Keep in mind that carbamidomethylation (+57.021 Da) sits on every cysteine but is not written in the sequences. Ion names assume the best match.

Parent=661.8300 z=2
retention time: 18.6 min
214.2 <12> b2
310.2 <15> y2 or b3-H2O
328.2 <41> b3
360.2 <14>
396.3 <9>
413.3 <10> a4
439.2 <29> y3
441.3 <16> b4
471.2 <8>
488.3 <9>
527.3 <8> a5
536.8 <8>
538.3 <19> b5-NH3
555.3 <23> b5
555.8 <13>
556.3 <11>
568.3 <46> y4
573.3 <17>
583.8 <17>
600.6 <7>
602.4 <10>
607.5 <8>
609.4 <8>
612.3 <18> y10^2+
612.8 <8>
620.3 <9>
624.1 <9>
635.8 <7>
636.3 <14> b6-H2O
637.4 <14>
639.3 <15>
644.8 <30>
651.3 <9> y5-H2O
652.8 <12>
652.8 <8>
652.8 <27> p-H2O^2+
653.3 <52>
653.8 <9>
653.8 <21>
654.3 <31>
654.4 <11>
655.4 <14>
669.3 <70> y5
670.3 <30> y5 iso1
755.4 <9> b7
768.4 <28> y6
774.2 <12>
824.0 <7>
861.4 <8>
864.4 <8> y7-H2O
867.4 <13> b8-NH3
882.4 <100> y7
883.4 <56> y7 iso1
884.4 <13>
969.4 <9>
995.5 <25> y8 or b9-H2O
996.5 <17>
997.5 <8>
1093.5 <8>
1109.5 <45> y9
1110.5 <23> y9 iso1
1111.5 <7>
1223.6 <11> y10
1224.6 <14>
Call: VNNLNVTEEKY, 99%
Modifications: none
Elemental formula: C57H91N15O21
Calculated mass: 1321.6514 Da
Intensity explained: 59%
Cleavages seen: 8 of 10
Protein's organism: Homo sapiens
Precursor neutral mass: 1321.645 Da
Order taken from the database: E9-Y11

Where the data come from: The specimen is from Homo sapiens. Proteogenomic atlas of the healthy human neural retina, combining long-read RNA sequencing, whole-genome sequencing and shotgun proteomics to find novel transcript and protein isoforms. Neural retina from three donors without visual impairment was digested with several proteases to maximise coverage and searched against a custom database of predicted novel open reading frames. The sample was digested using chymotrypsin. Note that the instrument was timsTOF Pro 2. Expect fragment mass errors of up to 0.5 m/z.